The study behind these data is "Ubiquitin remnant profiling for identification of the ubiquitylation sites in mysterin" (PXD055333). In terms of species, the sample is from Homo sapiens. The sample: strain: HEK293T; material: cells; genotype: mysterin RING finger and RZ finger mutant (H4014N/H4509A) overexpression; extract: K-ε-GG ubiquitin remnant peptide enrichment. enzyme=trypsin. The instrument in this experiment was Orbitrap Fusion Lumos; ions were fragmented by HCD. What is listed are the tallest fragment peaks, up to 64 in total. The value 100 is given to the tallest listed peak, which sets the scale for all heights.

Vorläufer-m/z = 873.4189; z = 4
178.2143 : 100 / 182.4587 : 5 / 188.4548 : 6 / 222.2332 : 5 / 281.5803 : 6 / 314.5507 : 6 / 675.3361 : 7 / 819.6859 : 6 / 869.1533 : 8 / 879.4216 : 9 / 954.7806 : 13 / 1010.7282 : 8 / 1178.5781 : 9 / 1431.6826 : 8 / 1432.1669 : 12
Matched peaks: {"675.3361": "y7", "879.4216": "y9", "1178.5781": "y11", "1431.6826": "y27++", "954.7806": "y27+++", "869.1533": "prec-NH3++++"}
Peptide: QTAISQPASGNTFSHHSMVSMLGK(gg)GFGDVGEAK
Certainty: 60%
Observed mass: 3489.646 Da